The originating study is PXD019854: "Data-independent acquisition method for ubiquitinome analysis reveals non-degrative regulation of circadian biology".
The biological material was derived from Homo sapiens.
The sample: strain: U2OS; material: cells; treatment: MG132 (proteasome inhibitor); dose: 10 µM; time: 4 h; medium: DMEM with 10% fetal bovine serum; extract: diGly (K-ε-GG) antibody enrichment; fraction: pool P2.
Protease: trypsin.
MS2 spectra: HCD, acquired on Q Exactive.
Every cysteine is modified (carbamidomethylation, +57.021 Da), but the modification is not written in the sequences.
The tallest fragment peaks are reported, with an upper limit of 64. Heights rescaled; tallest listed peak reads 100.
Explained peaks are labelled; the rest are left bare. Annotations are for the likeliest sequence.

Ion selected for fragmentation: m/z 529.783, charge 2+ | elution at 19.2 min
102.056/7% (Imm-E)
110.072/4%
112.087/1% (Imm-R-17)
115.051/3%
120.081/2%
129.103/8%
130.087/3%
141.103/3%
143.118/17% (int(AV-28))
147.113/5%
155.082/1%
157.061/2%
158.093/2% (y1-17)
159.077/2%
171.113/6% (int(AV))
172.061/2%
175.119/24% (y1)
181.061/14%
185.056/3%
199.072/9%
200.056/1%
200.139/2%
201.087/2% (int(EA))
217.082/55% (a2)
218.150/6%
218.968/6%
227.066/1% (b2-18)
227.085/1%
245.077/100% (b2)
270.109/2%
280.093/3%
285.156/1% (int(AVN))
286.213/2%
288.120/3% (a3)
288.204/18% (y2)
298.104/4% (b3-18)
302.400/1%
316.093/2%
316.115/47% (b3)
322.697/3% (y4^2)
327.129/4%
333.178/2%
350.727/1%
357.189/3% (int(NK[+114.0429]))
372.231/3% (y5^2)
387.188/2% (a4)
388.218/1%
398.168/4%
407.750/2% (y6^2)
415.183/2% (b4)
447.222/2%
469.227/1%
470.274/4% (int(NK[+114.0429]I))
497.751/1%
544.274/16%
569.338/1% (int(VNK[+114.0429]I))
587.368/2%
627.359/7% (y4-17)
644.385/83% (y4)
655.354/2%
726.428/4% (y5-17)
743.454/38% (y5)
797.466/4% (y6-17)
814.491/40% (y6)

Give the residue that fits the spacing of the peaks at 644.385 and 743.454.
The gap equals 99.069 and corresponds to valine (V), which has a residue mass of 99.068.

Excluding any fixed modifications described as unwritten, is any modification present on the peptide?
Yes, this peptide carries a diglycine remnant of ubiquitin on K6.

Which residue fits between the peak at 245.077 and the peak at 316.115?
A residue mass of 71.037, that of alanine (A), matches the observed gap of 71.038.

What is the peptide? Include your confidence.
DEAVNK[+114.0429]IR, probability 0.95

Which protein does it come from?
Polyribonucleotide nucleotidyltransferase 1, mitochondrial (PNPT1, Q8TCS8), residues 310 to 317.

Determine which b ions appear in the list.
b2, b3 and b4.